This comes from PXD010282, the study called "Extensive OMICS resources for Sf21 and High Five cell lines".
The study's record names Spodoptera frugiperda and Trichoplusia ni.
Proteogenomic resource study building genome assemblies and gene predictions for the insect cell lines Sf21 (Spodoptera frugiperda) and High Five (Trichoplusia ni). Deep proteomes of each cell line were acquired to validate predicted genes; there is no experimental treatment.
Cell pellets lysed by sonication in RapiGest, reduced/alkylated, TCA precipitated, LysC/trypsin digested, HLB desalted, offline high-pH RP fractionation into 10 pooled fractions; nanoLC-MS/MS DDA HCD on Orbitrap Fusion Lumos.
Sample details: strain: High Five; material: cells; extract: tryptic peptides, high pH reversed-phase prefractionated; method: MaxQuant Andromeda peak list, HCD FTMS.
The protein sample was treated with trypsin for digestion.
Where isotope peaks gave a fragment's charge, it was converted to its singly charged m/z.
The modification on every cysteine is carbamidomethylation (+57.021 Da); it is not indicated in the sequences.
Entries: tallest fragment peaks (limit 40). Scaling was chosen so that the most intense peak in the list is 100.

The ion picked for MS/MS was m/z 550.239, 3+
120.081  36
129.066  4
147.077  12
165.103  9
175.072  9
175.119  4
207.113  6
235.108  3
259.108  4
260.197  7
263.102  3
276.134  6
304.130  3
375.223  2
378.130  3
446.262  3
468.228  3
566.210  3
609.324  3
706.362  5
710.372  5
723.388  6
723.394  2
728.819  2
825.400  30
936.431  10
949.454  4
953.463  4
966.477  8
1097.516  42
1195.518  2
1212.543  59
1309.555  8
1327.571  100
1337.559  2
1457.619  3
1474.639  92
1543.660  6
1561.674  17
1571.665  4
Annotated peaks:
175.119 → y(1) +R
723.388 → y(6)
966.477 → y(8) +NE
1097.516 → y(9) +M
1212.543 → y(10) +D
1327.571 → y(11) +D
1474.639 → y(12) +F
1561.674 → y(13) +S
175.072 → b(2) +SS
706.362 → y(6)-NH3
949.454 → y(8)-NH3
1195.518 → y(10)-NH3
1309.555 → y(11)-H2O
1457.619 → y(12)-NH3
728.819 → y(12)-H2O++
1543.660 → y(13)-H2O
304.130 → b(3)-H2O
147.077 → a(2)
207.113 → int SF-CO
235.108 → int SF
263.102 → int FD
378.130 → int FDD
120.081 → immonium F
Plausible peptides: {"SSFDDMNEGTSFRR": 0.99}
Formula: C67H101N21O26S; Theoretical neutral mass: 1647.6947 Da; Intensity explained: 81%; Bonds covered: 8 of 13; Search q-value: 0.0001; From protein: 2-oxoglutarate dehydrogenase, mitochondrial (LOC113495459, A0A7E5VP95); Residues: 880-893; Taxon: Trichoplusia ni; Neutral mass: 1647.695 Da